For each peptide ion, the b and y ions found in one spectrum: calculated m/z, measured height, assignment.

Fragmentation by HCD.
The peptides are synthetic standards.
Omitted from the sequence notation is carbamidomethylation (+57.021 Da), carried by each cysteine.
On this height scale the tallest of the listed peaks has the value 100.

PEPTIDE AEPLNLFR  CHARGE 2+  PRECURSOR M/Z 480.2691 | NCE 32
(175.119, 8%) (y1) / (201.087, 24%) (b2) / (322.187, 7%) (y2) / (380.229, 95%) (y6(2+)) / (435.271, 8%) (y3) / (549.314, 65%) (y4) / (662.398, 38%) (y5) / (759.451, 100%) (y6)

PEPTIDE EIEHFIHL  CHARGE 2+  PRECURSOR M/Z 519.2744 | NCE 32
(132.102, 37%) (y1) / (243.134, 33%) (b2) / (269.161, 100%) (y2) / (333.690, 38%) (y5(2+)) / (382.245, 24%) (y3) / (398.211, 43%) (y6(2+)) / (453.727, 29%) (b7(2+)) / (454.753, 13%) (y7(2+)) /
(509.235, 17%) (b4) / (529.313, 36%) (y4) / (656.304, 35%) (b5) / (666.372, 34%) (y5) / (769.388, 37%) (b6) / (795.415, 39%) (y6) / (906.447, 8%) (b7)

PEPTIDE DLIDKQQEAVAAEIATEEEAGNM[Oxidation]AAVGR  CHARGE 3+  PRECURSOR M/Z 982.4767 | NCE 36
(175.119, 25%) (y1) / (229.118, 43%) (b2) / (232.140, 100%) (y2) / (331.209, 59%) (y3) / (342.202, 9%) (b3) / (402.246, 29%) (y4) / (457.229, 8%) (b4) / (473.283, 29%) (y5) /
(485.746, 31%) (b8(2+)) / (521.264, 58%) (b9(2+)) / (570.798, 39%) (b10(2+)) / (606.317, 32%) (b11(2+)) / (641.836, 5%) (b12(2+)) / (713.383, 8%) (b6) / (734.361, 8%) (y7) / (791.383, 52%) (y8) /
(798.417, 70%) (b15(2+)) / (841.441, 8%) (b7) / (862.420, 31%) (y9) / (970.484, 22%) (b8) / (991.463, 19%) (y10) / (1041.521, 51%) (b9) / (1042.505, 19%) (b19(2+)) / (1120.505, 28%) (y11) /
(1140.589, 32%) (b10) / (1211.627, 8%) (b11) / (1249.548, 6%) (y12) / (1350.595, 21%) (y13) / (1357.645, 41%) (b26(2+)) / (1411.706, 15%) (b13) / (1421.633, 5%) (y14)

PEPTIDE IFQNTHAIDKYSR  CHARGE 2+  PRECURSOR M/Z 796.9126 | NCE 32
(175.119, 39%) (y1) / (261.160, 35%) (b2) / (553.309, 100%) (y4) / (602.807, 35%) (y10(2+)) / (666.836, 27%) (y11(2+)) / (668.336, 35%) (y5) / (740.371, 87%) (y12(2+)) / (781.420, 29%) (y6) /
(852.457, 99%) (y7) / (989.516, 83%) (y8) / (1040.516, 20%) (b9) / (1090.564, 39%) (y9) / (1204.607, 51%) (y10) / (1332.666, 23%) (y11)

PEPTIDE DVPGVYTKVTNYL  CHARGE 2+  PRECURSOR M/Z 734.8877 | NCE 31
(132.102, 5%) (y1) / (215.103, 9%) (b2) / (295.165, 24%) (y2) / (312.155, 1%) (b3) / (369.177, 8%) (b4) / (409.208, 4%) (y3) / (468.245, 5%) (b5) / (510.256, 4%) (y4) /
(530.787, 2%) (b10(2+)) / (587.809, 1%) (b11(2+)) / (609.324, 3%) (y5) / (627.840, 100%) (y11(2+)) / (737.419, 8%) (y6) / (838.467, 17%) (y7) / (959.520, 3%) (b9) / (1001.530, 33%) (y8) /
(1060.567, 2%) (b10) / (1100.599, 6%) (y9) / (1157.620, 16%) (y10) / (1174.610, 4%) (b11) / (1254.673, 11%) (y11)

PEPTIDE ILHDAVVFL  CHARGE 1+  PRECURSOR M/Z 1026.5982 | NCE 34
(279.170, 1%) (y2) / (364.234, 42%) (b3) / (479.261, 47%) (b4) / (550.298, 100%) (b5) / (649.367, 88%) (b6) / (748.435, 29%) (b7) / (800.430, 5%) (y7) / (895.504, 7%) (b8) /
(913.514, 2%) (y8)

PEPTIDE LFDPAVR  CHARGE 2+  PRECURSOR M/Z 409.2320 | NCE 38
(175.119, 43%) (y1) / (221.642, 3%) (y4(2+)) / (261.160, 4%) (b2) / (274.187, 4%) (y2) / (345.224, 4%) (y3) / (442.277, 100%) (y4) / (557.304, 12%) (y5) / (704.373, 6%) (y6)